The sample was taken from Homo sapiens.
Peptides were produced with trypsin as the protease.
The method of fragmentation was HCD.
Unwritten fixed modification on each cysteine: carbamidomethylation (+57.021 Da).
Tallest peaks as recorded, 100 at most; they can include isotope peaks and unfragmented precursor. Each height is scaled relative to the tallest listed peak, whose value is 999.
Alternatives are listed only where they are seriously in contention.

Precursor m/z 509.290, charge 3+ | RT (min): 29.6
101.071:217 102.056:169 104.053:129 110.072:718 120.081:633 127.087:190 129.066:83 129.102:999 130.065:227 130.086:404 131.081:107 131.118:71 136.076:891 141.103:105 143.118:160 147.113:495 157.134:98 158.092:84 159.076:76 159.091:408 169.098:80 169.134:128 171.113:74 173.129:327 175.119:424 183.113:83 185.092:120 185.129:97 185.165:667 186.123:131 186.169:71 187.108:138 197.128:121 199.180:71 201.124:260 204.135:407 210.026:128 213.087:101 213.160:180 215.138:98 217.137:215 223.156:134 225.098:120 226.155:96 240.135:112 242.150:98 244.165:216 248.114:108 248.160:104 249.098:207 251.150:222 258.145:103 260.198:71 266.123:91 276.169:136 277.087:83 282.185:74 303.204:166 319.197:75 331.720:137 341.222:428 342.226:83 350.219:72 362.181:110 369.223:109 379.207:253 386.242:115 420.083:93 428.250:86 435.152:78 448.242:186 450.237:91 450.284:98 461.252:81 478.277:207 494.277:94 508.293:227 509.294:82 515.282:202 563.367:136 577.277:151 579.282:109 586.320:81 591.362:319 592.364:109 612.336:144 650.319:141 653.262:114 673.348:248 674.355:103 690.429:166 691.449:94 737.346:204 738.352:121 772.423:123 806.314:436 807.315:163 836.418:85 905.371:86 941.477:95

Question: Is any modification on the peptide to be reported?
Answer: Yes, this peptide has oxidation on M11.

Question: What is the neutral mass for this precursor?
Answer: Neutral mass = 3 × (m/z − 1.00728) = 1524.848 Da.

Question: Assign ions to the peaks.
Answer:
147.113 → y1 +K
204.135 → y2 +G
303.204 → y3 +V
450.237 → y4 +M[Oxidation]
579.282 → y5 +E
650.319 → y6 +A
737.346 → y7 +S
836.418 → y8 +V
213.160 → b2 +VL
341.222 → b3 +Q
478.277 → b4 +H
591.362 → b5 +L
690.429 → b6 +V
129.102 → y1-H2O
130.086 → y1-NH3
186.123 → y2-H2O
187.108 → y2-NH3
386.242 → y4-CH4SO
515.282 → y5-CH4SO
586.320 → y6-CH4SO
673.348 → y7-CH4SO
772.423 → y8-CH4SO
461.252 → b4-NH3
185.165 → a2
450.284 → a4
563.367 → a5
240.135 → int VSA-H2O
258.145 → int VSA
350.219 → int HLV
379.207 → int LQH
435.152 → int SAEM[Oxidation]
101.071 → imm(Q)
102.056 → imm(E)
104.053 → imm(M)
110.072 → imm(H)
186.169 → a2 isotope
342.226 → b3 isotope
592.364 → b5 isotope
674.355 → y7-CH4SO isotope
738.352 → y7 isotope

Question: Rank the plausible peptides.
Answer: VLQHLVVSAEM[Oxidation]VGK
ID confidence: 90%

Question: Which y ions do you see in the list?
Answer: y1, y2, y3, y4, y5, y6, y7 and y8.

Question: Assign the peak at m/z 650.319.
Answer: The ion y6 accounts for m/z 650.319: the last 6 residues (AEMVGK), charge 1+.

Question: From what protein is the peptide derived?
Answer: Parkin coregulated gene protein (PACRG, Q96M98), residues 171 to 184.

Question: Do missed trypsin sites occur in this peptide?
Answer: None were missed.